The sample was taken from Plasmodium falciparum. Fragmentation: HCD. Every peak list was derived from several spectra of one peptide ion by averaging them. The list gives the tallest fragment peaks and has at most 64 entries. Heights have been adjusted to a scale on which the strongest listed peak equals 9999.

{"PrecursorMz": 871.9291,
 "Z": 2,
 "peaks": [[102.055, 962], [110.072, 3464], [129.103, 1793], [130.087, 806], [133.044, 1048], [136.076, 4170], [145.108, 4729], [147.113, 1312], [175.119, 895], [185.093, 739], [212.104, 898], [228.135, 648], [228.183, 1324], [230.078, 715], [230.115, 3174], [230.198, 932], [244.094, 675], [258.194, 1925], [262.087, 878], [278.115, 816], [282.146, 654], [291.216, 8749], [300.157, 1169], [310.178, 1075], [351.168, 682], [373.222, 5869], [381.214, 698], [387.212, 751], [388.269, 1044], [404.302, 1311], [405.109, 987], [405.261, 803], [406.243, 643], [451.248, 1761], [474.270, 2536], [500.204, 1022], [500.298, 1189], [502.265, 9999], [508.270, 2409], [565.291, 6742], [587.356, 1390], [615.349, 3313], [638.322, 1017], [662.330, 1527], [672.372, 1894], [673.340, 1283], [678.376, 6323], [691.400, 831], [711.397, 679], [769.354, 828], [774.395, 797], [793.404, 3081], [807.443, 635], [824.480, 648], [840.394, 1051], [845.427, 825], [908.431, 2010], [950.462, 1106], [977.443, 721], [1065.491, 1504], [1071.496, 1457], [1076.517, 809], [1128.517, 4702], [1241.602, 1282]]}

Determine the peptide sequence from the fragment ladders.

Converting the precursor at m/z 871.9291 (2+) to neutral mass gives 1741.844 Da.

For the y series, read from the C-terminus and start from water plus a proton (19.018):
y1 291.216: +272.198 = K(+144.10)
y ion 451.248: +160.032 = a mass that would fit C + G
y ion 508.270: +57.022 = G
y ion 565.291: +57.021 = G
y ion 678.376: +113.085 = L/I
y ion 793.404: +115.028 = D
y ion 908.431: +115.027 = D
y ion 1071.496: +163.065 = Y
y ion 1128.517: +57.021 = G
y ion 1241.602: +113.085 = L/I
The last y ion falls 501.25 short of MH+, which corresponds to an unresolved gap

b series, N-terminal residue first, counted from a proton (1.007):
b1 258.194: +257.187 = L/I with the terminal +144.10
b2 373.222: +115.028 = D
b3 502.265: +129.043 = E
b4 615.349: +113.084 = L/I
b5 672.372: +57.023 = G
b7 950.462: +278.090 = a mass that would fit D + Y, or F + M, or M + M(+15.99)
b8 1065.491: +115.029 = D

From these steps alone: (+144.10)-LDELGYDDLGG(160.032 Da)K(+144.10). L stands for leucine or isoleucine, which have the same mass.

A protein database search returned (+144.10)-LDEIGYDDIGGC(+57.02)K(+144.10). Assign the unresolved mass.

C(+57.02) accounts for the 160.032 gap (calc. 160.031).
The peptide's calculated mass is 1741.844 Da.

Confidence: secure
Annotation:
102.055,imm(E)
133.044,imm(C(cam))
136.076,imm(Y)
145.108,intact tag
228.135,internal-IGG
230.198,a(1)
258.194,b(1)
282.146,internal-EIG-H2O
291.216,y(1)
300.157,internal-EIG
373.222,b(2)
451.248,y(2)
474.270,a(3)
502.265,b(3)
508.270,y(3)
565.291,y(4)
587.356,a(4)
615.349,b(4)
672.372,b(5)
678.376,y(5)
793.404,y(6)
908.431,y(7)
950.462,b(7)
1065.491,b(8)
1071.496,y(8)
1128.517,y(9)
1241.602,y(10)